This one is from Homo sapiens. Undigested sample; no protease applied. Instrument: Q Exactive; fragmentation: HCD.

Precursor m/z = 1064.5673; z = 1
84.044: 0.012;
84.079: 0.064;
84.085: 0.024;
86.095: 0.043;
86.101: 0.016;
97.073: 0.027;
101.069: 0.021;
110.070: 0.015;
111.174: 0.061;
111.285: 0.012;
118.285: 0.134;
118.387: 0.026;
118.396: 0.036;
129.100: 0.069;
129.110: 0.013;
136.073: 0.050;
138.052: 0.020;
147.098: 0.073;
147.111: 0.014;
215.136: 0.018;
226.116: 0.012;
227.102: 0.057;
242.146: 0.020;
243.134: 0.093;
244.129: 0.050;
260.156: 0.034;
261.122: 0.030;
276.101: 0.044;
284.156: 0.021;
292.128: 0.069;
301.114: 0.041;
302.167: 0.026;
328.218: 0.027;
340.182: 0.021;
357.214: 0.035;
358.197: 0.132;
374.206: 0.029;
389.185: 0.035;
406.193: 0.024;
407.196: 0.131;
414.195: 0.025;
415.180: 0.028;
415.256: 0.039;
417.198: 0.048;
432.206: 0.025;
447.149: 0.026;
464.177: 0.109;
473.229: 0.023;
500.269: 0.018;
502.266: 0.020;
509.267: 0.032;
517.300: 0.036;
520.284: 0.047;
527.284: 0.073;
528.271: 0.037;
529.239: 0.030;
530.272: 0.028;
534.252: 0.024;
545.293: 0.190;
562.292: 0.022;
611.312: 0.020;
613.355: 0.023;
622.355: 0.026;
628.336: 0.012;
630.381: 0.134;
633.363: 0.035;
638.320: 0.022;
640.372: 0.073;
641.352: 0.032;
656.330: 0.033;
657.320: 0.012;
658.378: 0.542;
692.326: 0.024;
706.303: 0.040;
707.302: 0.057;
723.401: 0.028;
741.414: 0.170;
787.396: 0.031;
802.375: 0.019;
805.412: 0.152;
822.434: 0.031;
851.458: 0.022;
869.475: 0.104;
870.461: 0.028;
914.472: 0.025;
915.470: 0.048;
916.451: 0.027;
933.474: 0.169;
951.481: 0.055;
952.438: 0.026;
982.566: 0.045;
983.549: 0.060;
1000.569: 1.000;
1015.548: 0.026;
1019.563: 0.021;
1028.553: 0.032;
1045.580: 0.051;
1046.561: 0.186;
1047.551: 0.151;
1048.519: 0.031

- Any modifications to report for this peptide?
  Yes, the following: oxidation on M7.

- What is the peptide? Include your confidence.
  KDSTLIM[Oxidation]QL
Confidence in the match: secure
Other possibilities: none

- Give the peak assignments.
  Q-NH3 immonium = 84.044 | K-NH3 immonium = 84.079 | L/I immonium = 86.095 | b2 = 244.129 | y3-H2O = 389.185 | y3 = 407.196 | b4-H2O = 414.195 | b4-NH3 = 415.180 | int. STLI = 415.256 | int. DSTL = 417.198 | b4 = 432.206 | y4-H2O = 502.266 | a5 = 517.300 | y4 = 520.284 | b5-H2O = 527.284 | b5-NH3 = 528.271 | b5 = 545.293 | a6 = 630.381 | y5 = 633.363 | b6-H2O = 640.372 | b6-NH3 = 641.352 | b6 = 658.378 | b7-CH4SO = 741.414 | b7-H2O = 787.396 | b7 = 805.412 | b8-CH4SO = 869.475 | b8-NH3 = 916.451 | b8 = 933.474 | p-CH4SO = 1000.569 | p-H2O = 1046.561

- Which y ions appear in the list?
  y3, y4 and y5.

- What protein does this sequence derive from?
  14-3-3 protein eta (YWHAH, Q04917), residues 217 to 225 (shared; other genes: 6).

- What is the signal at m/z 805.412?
  Peak at m/z 805.412, assigned b7: the first 7 residues (KDSTLIM), charge 1+.

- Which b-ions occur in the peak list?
  b2, b4, b5, b6, b7 and b8.